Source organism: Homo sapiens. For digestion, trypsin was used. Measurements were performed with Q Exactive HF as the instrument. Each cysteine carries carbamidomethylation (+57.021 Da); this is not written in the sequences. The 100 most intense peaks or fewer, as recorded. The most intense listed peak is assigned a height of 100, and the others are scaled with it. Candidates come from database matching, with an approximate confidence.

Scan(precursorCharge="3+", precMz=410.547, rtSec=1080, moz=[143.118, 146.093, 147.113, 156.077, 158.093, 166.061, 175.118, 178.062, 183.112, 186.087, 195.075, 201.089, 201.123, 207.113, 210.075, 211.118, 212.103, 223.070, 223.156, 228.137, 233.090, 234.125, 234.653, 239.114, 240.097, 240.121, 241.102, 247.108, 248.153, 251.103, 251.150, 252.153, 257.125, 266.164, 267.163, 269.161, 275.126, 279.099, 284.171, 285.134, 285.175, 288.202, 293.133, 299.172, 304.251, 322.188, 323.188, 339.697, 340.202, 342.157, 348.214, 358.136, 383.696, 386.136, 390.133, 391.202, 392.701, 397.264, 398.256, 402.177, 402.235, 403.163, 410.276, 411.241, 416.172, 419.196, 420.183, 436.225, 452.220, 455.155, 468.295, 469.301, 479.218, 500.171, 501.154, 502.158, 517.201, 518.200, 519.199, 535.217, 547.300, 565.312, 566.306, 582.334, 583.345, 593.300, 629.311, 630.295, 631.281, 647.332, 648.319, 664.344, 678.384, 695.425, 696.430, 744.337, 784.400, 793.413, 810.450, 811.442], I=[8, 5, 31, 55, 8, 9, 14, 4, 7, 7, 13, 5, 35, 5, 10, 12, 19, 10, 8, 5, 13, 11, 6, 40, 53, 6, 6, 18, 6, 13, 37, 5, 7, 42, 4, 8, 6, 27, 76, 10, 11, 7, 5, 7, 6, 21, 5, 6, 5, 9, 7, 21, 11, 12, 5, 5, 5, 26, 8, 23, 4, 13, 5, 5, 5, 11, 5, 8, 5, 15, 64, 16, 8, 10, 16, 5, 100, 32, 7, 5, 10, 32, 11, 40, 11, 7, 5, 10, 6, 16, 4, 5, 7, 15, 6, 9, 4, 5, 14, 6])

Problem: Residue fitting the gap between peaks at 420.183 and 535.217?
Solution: The two peaks differ by 115.034; this matches aspartate (D), residue mass 115.027.

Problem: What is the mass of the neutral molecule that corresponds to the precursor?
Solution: In daltons, 1228.619, from (m/z − 1.00728) × 3.

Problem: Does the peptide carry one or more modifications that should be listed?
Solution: Nope.

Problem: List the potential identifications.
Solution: QQYDLNALHK (confidence 99%)

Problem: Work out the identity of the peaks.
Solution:
  147.113 y1
  284.171 y2
  397.264 y3
  468.295 y4
  234.653 y4++
  582.334 y5
  695.425 y6
  348.214 y6++
  810.450 y7
  257.125 b2
  420.183 b3
  535.217 b4
  266.164 y2-H2O
  565.312 y5-NH3
  678.384 y6-NH3
  339.697 y6-NH3++
  793.413 y7-NH3
  239.114 b2-H2O
  240.097 b2-NH3
  402.177 b3-H2O
  403.163 b3-NH3
  517.201 b4-H2O
  630.295 b5-H2O
  631.281 b5-NH3
  744.337 b6-H2O
  158.093 internal-NA-CO
  186.087 internal-NA
  223.156 internal-LH-CO
  228.137 internal-LN
  251.103 internal-YD-CO
  251.150 internal-LH
  279.099 internal-YD
  299.172 internal-LNA
  322.188 internal-ALH
  241.102 b2-NH3 isotope
  252.153 internal-LH isotope
  285.175 y2 isotope
  323.188 internal-ALH isotope
  340.202 y6-NH3++ isotope
  469.301 y4 isotope
  518.200 b4-H2O isotope
  519.199 b4-H2O 2nd isotope
  696.430 y6 isotope

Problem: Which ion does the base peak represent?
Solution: The signal at m/z 517.201 is annotated b4-H2O: the first 4 residues (QQYD), charge 1+ after loss of water.

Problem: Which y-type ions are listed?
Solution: y1, y2, y3, y4, y5, y6 and y7.

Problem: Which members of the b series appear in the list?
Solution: b2, b3 and b4.

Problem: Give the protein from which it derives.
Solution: Semenogelin-2 (SEMG2, Q02383), residues 83 to 92 (other genes whose proteins hold it: 1).